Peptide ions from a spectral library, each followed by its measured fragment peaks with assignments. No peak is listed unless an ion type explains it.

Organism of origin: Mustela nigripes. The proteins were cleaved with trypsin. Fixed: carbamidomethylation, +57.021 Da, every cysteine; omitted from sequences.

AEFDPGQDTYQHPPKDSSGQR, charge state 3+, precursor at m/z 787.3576
173.0922/4412 a2
175.1191/812 y1
201.0870/5586 b2
263.1024/718 internal-FD
283.1380/691 internal-PGQ
348.1558/568 b3
398.1668/961 internal-DPGQ
437.7220/823 y8(2+)
463.1806/721 b4
486.2498/3884 y9(2+)
534.2708/2220 y5
554.7828/901 y10(2+)
750.8638/1840 y13(2+)
808.3669/1836 y14(2+)
863.8918/595 y15-NH3(2+)
872.4088/601 y15(2+)
874.4397/2091 y8
892.4032/500 y16-NH3(2+)
900.9194/2996 y16(2+)
905.3783/492 b16-NH3(2+)
940.4399/554 y17-H2O(2+)
940.9416/1151 y17-NH3(2+)
949.4424/9019 y17(2+)
953.4694/516 y9-H2O
954.4612/626 y9-NH3
971.4904/10000 y9
1006.9605/1223 y18(2+)
1108.5404/1866 y10
Confidence in the match: 99%

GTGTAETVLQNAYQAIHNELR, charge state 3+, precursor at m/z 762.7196
175.1193/7465 y1
198.0874/4710 b3-H2O
288.2021/4169 y2
531.2925/3594 y4
668.3489/10000 y5
720.3515/5203 y12-NH3(2+)
781.4280/4825 y6
785.4107/7352 y13(2+)
852.4688/8670 y7
980.5203/8941 y8
1143.5892/8749 y9
1214.6301/4220 y10
1328.6687/9177 y11
1569.8226/3448 y13
Confidence in the match: 99%